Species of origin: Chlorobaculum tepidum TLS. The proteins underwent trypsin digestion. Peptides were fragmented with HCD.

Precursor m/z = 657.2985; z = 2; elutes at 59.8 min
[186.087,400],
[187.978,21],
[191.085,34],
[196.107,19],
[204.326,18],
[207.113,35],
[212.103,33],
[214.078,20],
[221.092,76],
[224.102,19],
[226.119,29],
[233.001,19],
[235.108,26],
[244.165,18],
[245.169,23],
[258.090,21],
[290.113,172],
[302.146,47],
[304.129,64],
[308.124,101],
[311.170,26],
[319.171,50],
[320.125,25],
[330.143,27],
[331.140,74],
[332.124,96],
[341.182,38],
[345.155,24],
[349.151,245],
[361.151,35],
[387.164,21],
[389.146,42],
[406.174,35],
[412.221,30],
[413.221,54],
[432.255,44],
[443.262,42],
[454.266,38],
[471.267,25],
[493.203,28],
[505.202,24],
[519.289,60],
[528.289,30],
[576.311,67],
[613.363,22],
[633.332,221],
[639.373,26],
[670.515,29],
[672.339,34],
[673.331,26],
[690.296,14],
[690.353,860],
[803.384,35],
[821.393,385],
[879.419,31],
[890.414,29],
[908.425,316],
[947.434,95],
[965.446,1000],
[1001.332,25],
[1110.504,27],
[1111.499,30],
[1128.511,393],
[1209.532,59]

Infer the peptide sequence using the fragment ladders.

For precursor m/z 657.2985 and charge 2+: neutral mass 1312.582 Da.

Series: y; read from: C-terminus; start: water plus a proton (19.018):
y(n) 319.171: +300.153 = residues not identified by this step
y(n) 432.255: +113.084 = L/I
y(n) 519.289: +87.034 = S
y(n) 576.311: +57.022 = G
y(n) 633.332: +57.021 = G
y(n) 690.353: +57.021 = G
y(n) 821.393: +131.040 = M
y(n) 908.425: +87.032 = S
y(n) 965.446: +57.021 = G
y(n) 1128.511: +163.065 = Y
How far from the last y ion to MH+? 185.08 = perhaps A + N, or G + Q (order unknown)

b series, N-terminal residue first, counted from a proton (1.007):
b2 186.087: +185.080 = perhaps A + N, or G + Q (order unknown)
b3 349.151: +163.064 = Y
b4 406.174: +57.023 = G
b5 493.203: +87.029 = S

These steps get as far as [gap 185.080]YGSMGGGSL[gap 300.153], leaving the gaps open. Read L as L or I.

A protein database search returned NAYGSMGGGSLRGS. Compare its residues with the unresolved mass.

185.080: NA, 185.080 by calculation
300.153: RGS, 300.155 by calculation
Whole peptide: calculated 1312.583 Da, measured 1312.582.

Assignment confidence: confident
Fragment annotation: 186.087 [b2+], 207.113 [AY-CO internal], 221.092 [YG internal], 235.108 [AY internal], 290.113 [YGS-H2O internal], 302.146 [y3-NH3+], 308.124 [YGS internal], 319.171 [y3+], 331.140 [b3-H2O+], 332.124 [b3-NH3+], 349.151 [b3+], 389.146 [b4-NH3+], 406.174 [b4+], 432.255 [y4+], 493.203 [b5+], 519.289 [y5+], 576.311 [y6+], 633.332 [y7+], 672.339 [y8-H2O+], 673.331 [y8-NH3+], 690.353 [y8+], 803.384 [y9-H2O+], 821.393 [y9+], 890.414 [y10-H2O+], 908.425 [y10+], 947.434 [y11-H2O+], 965.446 [y11+], 1110.504 [y12-H2O+], 1111.499 [y12-H2O+ 13C], 1128.511 [y12+]